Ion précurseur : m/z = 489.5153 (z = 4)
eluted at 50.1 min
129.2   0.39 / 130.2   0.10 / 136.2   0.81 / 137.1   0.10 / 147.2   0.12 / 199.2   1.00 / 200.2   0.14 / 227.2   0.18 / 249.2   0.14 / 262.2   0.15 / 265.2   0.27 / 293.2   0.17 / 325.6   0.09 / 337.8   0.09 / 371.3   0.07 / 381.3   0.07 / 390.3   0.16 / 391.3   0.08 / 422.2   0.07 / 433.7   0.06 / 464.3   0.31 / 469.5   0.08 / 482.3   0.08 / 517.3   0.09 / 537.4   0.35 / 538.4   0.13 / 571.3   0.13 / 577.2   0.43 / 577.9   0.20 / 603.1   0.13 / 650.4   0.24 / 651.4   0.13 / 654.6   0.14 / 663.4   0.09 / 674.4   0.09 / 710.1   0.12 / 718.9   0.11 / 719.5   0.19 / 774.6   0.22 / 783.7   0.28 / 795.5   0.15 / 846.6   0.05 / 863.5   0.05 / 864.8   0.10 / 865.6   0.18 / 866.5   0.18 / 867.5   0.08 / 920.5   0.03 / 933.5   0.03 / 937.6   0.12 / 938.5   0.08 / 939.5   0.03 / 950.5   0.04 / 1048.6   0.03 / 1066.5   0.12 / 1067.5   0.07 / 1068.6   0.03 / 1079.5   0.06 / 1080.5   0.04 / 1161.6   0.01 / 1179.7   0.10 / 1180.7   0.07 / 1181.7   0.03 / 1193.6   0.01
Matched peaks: 147.2 y1 | 262.2 y2 | 537.4 y4 | 650.4 y5 | 866.5 y7 | 433.7 y7^2 | 937.6 y8 | 469.5 y8^2 | 1066.5 y9 | 1179.7 y10 | 654.6 y11^2 | 718.9 y12^2 | 864.8 y14^2 | 577.2 y14^3 | 227.2 b2 | 129.2 y1-18 | 920.5 y8-17 | 1048.6 y9-18 | 199.2 a2 | 390.3 y3 or b3 | 710.1 b12^2 or y12-18^2 | 774.6 b13-18^2 or y13-18^2 | 783.7 y13^2 or b13^2 | 136.2 Y immonium | 538.4 y4 isotope | 651.4 y5 isotope | 867.5 y7 isotope | 938.5 y8 isotope | 1067.5 y9 isotope | 1180.7 y10 isotope
Best hit: LIYEEKLEASELFKDK, 0.99
Mods: none; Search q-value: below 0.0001; From protein: Unconventional myosin-Ib (Myo1b, P46735); Protein's organism: Mus musculus; Observed mass: 1954.032 Da; Order not fixed by the main ion series: Y3-E4, S10-E11, F13-K14

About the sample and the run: Sample: Mus musculus. Experimental condition: strain: TX1072 female embryonic stem cell line or derived clone; material: embryonic stem cell nuclear extract; extract: anti-FLAG immunoprecipitation, on-bead digest. Digestion protease: trypsin. Acquisition details: instrument Orbitrap Fusion, fragmentation HCD. Fragment masses are of low resolution, good to about 0.5 m/z.